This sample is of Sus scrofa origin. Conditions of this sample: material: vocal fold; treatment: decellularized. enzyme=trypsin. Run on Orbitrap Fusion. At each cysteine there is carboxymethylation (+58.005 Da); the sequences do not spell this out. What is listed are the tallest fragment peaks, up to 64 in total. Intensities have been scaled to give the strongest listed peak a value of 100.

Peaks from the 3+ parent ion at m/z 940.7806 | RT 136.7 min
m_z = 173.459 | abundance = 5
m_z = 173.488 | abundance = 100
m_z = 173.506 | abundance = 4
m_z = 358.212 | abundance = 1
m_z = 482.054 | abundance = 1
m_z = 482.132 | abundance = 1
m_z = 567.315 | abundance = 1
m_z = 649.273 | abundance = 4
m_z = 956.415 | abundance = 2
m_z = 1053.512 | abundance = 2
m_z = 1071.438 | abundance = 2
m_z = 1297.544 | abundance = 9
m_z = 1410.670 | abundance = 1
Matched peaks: 956.42: y8, 1071.44: y9, 1297.54: y11, 649.27: y11 2+, 1053.51: b9, 1410.67: parent 2+
Likeliest peptide: LEEDPDLQLPFLLPEDGYSCDVVR
P(correct): 60%
Alternative assignments: none in contention